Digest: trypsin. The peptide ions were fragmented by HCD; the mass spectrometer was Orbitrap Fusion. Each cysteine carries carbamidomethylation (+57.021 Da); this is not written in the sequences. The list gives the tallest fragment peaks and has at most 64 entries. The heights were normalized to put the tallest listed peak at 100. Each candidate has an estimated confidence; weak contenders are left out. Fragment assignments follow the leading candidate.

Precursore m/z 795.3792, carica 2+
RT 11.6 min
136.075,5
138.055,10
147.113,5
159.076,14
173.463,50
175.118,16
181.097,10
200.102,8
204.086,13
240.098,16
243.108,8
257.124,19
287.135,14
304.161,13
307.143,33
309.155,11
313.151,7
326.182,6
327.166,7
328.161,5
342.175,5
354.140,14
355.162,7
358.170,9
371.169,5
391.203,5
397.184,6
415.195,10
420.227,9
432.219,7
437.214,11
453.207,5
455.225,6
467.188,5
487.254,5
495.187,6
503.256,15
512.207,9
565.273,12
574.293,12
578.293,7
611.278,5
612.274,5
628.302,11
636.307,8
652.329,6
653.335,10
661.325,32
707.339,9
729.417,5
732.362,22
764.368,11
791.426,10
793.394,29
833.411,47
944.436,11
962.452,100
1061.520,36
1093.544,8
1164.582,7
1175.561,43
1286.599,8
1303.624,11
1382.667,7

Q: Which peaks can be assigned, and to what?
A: y1 +R = 175.118, y2 +E = 304.161, y3 +Q = 432.219, y4 +A = 503.256, y5 +A = 574.293, y6 +S = 661.325, y7 +A = 732.362, y8 +T = 833.411, y9 +E = 962.452, y10 +V = 1061.520, y11 +N = 1175.561, y12 +Q = 1303.624, b2 +SA = 159.076, b3 +Q = 287.135, b4 +Q = 415.195, b6 +NV = 628.302, b13 = 1286.599, y7-NH3++ = 358.170, y9-H2O = 944.436, y13-H2O++ = 707.339, b4-H2O = 397.184, b5-NH3 = 512.207, b6-NH3 = 611.278, int(AQ) = 200.102, int(QN) = 243.108, int(QQ) = 257.124, int(AQQ) = 328.161, int(QNV) = 342.175, int(QQN) = 371.169

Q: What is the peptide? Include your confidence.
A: {"SAQQNVETASAAQER": "99%"}

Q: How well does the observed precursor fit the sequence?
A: A theoretical m/z of 795.3793 puts the error at -0.2 ppm.